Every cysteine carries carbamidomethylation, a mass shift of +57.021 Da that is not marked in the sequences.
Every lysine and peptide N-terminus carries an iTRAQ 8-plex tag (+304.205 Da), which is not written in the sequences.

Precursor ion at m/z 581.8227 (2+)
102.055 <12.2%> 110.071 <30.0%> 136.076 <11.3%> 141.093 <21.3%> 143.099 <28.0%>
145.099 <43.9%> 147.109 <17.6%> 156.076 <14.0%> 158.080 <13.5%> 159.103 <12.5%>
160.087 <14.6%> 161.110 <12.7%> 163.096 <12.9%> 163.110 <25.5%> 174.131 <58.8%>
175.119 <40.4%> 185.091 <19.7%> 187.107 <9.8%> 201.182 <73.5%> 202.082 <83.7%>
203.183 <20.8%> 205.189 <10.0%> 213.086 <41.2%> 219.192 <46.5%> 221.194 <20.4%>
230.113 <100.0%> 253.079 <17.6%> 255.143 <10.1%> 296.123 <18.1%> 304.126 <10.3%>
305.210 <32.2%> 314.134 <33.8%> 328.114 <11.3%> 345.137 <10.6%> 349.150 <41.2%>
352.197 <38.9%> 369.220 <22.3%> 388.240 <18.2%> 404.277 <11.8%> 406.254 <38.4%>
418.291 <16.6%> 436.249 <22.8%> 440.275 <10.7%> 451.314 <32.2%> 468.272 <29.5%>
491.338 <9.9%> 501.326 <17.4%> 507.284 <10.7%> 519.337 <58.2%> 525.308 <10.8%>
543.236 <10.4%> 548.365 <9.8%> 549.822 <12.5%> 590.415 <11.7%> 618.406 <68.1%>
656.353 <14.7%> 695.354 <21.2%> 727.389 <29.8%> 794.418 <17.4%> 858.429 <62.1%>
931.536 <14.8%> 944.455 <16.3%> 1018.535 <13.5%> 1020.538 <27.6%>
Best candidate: MAMGVPPR (very likely)
Formula: C43[13C]7H87N14[15N]O12S2
Theoretical neutral mass: 1161.6305 Da
Error: +0.3 ppm
Matched intensity: 16%
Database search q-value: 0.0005
Protein match: RNA helicase (C7M84_006115, A0A3R7PL42)
Stretches of unproven order: none
Matched peaks:
102.055 <12.2%>[none] 110.071 <30.0%>[none] 136.076 <11.3%>[none] 141.093 <21.3%>[none] 143.099 <28.0%>[none]
145.099 <43.9%>[none] 147.109 <17.6%>[none] 156.076 <14.0%>[none] 158.080 <13.5%>[none] 159.103 <12.5%>[none]
160.087 <14.6%>[none] 161.110 <12.7%>[none] 163.096 <12.9%>[none] 163.110 <25.5%>[none] 174.131 <58.8%>[none]
175.119 <40.4%>[y1] 185.091 <19.7%>[none] 187.107 <9.8%>[none] 201.182 <73.5%>[none] 202.082 <83.7%>[none]
203.183 <20.8%>[none] 205.189 <10.0%>[none] 213.086 <41.2%>[none] 219.192 <46.5%>[none] 221.194 <20.4%>[none]
230.113 <100.0%>[none] 253.079 <17.6%>[none] 255.143 <10.1%>[y2-NH3] 296.123 <18.1%>[none] 304.126 <10.3%>[none]
305.210 <32.2%>[whole tag] 314.134 <33.8%>[none] 328.114 <11.3%>[none] 345.137 <10.6%>[none] 349.150 <41.2%>[none]
352.197 <38.9%>[y3-NH3] 369.220 <22.3%>[y3] 388.240 <18.2%>[none] 404.277 <11.8%>[none] 406.254 <38.4%>[none]
418.291 <16.6%>[none] 436.249 <22.8%>[b1] 440.275 <10.7%>[none] 451.314 <32.2%>[none] 468.272 <29.5%>[none]
491.338 <9.9%>[none] 501.326 <17.4%>[none] 507.284 <10.7%>[b2] 519.337 <58.2%>[none] 525.308 <10.8%>[y5]
543.236 <10.4%>[none] 548.365 <9.8%>[none] 549.822 <12.5%>[none] 590.415 <11.7%>[none] 618.406 <68.1%>[none]
656.353 <14.7%>[y6] 695.354 <21.2%>[b4] 727.389 <29.8%>[y7] 794.418 <17.4%>[b5] 858.429 <62.1%>[none]
931.536 <14.8%>[none] 944.455 <16.3%>[none] 1018.535 <13.5%>[none] 1020.538 <27.6%>[none]

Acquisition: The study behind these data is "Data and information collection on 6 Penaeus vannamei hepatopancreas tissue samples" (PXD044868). The sample was sourced from Penaeus vannamei. The sample: material: hepatopancreas; treatment: white spot syndrome virus infection; time: 12 h post infection. Protease used: trypsin. For these measurements the instrument was Q Exactive HF.